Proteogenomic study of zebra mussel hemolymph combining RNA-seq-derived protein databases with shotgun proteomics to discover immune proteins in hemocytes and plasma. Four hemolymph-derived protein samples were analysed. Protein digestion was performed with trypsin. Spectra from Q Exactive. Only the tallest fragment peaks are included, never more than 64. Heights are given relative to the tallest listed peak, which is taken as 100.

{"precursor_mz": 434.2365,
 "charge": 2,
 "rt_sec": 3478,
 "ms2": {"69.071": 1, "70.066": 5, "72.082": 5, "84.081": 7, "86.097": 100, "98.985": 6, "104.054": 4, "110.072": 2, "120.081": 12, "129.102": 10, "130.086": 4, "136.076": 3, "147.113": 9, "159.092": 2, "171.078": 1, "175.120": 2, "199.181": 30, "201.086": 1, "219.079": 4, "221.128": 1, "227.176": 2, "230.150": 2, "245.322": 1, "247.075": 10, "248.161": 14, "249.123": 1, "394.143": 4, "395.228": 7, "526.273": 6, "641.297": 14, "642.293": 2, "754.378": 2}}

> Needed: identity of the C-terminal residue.
K, lysine.

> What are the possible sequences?
#1 LIDMFTK | confident

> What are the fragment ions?
86.097 immonium L/I, 199.181 a2, 248.161 y2, 641.297 y5, 120.081 immonium F, 247.075 int. DM, 129.102 y1-H2O, 147.113 y1, 395.228 y3, 84.081 immonium K-NH3, 526.273 y4, 130.086 y1-NH3, 104.054 immonium M, 219.079 int. DM-CO, 394.143 int. DMF, 230.150 y2-H2O, 754.378 y6, 227.176 b2, 221.128 int. FT-CO, 249.123 int. FT

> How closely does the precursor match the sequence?
The calculated m/z equals 434.2359; accordingly, the error equals +1.5 ppm.

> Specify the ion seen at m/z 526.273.
m/z 526.273: y4, the last 4 residues (MFTK), charge 1+.

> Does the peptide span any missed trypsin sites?
Count: 0.

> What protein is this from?
RNA helicase (DPMN_105108, A0A9D4HE82), residues 165 to 171.